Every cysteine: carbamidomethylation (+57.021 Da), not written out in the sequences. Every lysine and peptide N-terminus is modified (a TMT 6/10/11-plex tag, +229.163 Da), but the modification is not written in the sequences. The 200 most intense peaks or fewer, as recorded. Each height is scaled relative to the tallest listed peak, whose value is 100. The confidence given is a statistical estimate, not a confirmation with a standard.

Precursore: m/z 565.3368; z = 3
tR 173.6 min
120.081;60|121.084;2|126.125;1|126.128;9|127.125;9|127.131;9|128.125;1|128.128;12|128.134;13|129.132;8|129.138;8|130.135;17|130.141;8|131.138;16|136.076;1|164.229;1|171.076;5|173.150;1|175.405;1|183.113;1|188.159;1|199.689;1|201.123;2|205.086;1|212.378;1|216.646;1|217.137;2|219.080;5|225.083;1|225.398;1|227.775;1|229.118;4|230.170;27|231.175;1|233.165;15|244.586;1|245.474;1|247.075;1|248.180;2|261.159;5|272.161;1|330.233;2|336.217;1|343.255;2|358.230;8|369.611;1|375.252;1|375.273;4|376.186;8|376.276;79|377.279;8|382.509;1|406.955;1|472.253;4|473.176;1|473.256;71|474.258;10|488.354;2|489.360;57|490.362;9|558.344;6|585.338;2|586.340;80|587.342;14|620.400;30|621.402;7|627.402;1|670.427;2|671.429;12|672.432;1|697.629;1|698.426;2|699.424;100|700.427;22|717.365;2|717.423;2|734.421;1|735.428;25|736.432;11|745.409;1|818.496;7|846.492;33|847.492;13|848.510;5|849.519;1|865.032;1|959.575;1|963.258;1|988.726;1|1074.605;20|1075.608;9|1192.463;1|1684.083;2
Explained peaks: 376.28 -> y1 +K; 489.36 -> y2 +L; 620.40 -> y3 +M; 735.43 -> y4 +D; 848.51 -> y5 +L; 358.23 -> b1 +Q; 473.26 -> b2 +D; 586.34 -> b3 +L; 699.42 -> b4 +L; 846.49 -> b5 +F; 959.58 -> b6 +L; 1074.61 -> b7 +D; 717.42 -> y4-18; 330.23 -> a1; 558.34 -> a3; 671.43 -> a4; 818.50 -> a5; 201.12 -> DL-28 internal; 219.08 -> DM-28 internal; 229.12 -> DL internal; 233.17 -> LF-28 internal; 247.08 -> DM internal; 261.16 -> LF internal; 376.19 -> FLD internal; 120.08 -> immonium F; 230.17 -> tag ion; 126.13 -> tag reporter; 126.13 -> tag reporter; 127.13 -> tag reporter; 127.13 -> tag reporter; 128.13 -> tag reporter; 128.13 -> tag reporter; 128.13 -> tag reporter; 129.13 -> tag reporter; 129.14 -> tag reporter; 130.14 -> tag reporter; 130.14 -> tag reporter; 131.14 -> tag reporter; 121.08 -> immonium F iso1; 231.18 -> tag ion iso1; 377.28 -> y1 iso1; 474.26 -> b2 iso1; 490.36 -> y2 iso1; 587.34 -> b3 iso1; 621.40 -> y3 iso1; 672.43 -> a4 iso1; 700.43 -> b4 iso1; 736.43 -> y4 iso1; 847.49 -> b5 iso1; 849.52 -> y5 iso1; 1075.61 -> b7 iso1
Best candidate: QDLLFLDMLK (prob. 0.99)
Modified residues: only the fixed ones
Calculated mass: 1692.9890 Da
Precursor mass error: -0.3 ppm
Bond coverage: 9 of 9
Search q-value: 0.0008
Organism: Homo sapiens
Measured neutral mass: 1692.989 Da
Stretches of unproven order: none

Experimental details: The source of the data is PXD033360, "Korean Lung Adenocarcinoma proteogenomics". The sample material stems from Homo sapiens. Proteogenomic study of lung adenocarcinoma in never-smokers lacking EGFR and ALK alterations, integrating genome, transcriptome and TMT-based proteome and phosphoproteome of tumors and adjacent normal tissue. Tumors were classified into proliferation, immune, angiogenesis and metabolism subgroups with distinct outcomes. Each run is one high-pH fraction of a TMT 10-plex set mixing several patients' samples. Experimental condition: material: lung tissue; clinical group: never-smoker lung adenocarcinoma without EGFR or ALK alteration; extract: tryptic peptides, high-pH reversed-phase fraction, global proteome; fraction: 10. The digesting enzyme was trypsin. Fragmentation was carried out by HCD, with Q Exactive as the instrument.